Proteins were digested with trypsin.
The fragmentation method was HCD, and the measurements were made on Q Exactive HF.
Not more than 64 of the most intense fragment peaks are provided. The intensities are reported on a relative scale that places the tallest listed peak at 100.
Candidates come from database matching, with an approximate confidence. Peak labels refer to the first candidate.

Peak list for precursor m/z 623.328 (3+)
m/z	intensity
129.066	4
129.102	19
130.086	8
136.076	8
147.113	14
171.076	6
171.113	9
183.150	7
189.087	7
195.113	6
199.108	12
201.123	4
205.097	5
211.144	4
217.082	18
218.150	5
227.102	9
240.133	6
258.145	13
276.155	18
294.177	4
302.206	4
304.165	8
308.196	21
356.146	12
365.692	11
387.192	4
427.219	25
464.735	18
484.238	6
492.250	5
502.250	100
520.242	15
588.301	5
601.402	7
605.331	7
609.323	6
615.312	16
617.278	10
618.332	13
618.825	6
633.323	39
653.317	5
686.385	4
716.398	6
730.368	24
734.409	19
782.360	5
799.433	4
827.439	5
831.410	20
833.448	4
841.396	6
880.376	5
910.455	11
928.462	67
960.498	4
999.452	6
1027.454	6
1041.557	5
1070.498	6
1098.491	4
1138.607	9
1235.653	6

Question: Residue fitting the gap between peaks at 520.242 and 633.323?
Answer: Peak-to-peak difference 113.081; matches leucine or isoleucine (L/I), residue mass 113.084.

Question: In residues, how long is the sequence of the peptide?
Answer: Residues: 17.

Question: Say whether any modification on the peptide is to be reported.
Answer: No reportable modification.

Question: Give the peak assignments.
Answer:
147.113	y1 +K
276.155	y2 +E
502.250	y4 +PE
617.278	y5 +D
831.410	y7 +TL
928.462	y8 +P
464.735	y8(2+)
1235.653	y11 +PPL
618.332	y11(2+)
217.082	b2 +TD
520.242	b5 +VGF
633.323	b6 +L
1138.607	b11
129.102	y1-H2O
130.086	y1-NH3
258.145	y2-H2O
387.192	y3-H2O
484.238	y4-H2O
910.455	y8-H2O
609.323	y11-H2O(2+)
615.312	b6-H2O
189.087	a2
605.331	a6
171.113	internal PT-CO
183.150	internal LP-CO
195.113	internal PP
199.108	internal PT
205.097	internal GF
211.144	internal LP
227.102	internal PE
304.165	internal VGF
308.196	internal LPP
356.146	internal PEE
427.219	internal PTLD
653.317	internal PTLDPE

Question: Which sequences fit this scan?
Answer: TDVGFLPPLPTLDPEEK - high

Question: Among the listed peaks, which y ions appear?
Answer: y1, y2, y4, y5, y7, y8 and y11.

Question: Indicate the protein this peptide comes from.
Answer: Afamin (AFM, A0A452RML3, Ursus americanus), residues 131 to 147; number of other genes with the same peptide: 1.